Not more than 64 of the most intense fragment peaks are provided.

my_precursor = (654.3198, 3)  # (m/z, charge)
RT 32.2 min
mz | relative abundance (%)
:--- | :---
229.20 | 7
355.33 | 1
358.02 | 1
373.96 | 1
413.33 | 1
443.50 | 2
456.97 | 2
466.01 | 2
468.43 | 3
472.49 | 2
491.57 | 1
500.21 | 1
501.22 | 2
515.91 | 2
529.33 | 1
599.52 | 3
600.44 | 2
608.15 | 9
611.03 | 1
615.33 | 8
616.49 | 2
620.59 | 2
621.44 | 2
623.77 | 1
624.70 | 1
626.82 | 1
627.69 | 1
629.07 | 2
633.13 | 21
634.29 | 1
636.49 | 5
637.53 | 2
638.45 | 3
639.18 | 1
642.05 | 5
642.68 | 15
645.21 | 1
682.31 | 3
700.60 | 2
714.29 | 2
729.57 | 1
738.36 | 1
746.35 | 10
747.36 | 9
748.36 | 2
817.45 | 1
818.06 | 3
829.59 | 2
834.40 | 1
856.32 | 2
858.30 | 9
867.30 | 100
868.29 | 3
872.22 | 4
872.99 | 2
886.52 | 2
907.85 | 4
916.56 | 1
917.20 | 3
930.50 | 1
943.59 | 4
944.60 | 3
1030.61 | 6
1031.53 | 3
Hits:
- KGN(+0.98)LGEM(+15.99)PSSGGDVFIHAK - long shot
Precursor neutral mass: 1959.938 Da
Peak annotations:
468.43: y(4)
943.59: y(9)
472.49: y(9) 2+
1030.61: y(10)
515.91: y(10) 2+
608.15: y(12) 2+
746.35: y(14) 2+
917.20: y(18) 2+
944.60: y(9) iso1
1031.53: y(10) iso1

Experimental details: The sample under study is from Magallana gigas. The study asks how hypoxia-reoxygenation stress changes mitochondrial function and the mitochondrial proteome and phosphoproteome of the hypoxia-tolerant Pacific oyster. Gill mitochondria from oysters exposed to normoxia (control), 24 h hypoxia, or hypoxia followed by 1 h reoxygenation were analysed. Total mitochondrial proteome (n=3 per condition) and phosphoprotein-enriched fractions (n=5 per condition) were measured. Conditions of this sample: material: gill mitochondria. Protease: trypsin. MS2 fragmentation method: CID. Fragment tolerance: 0.5 m/z.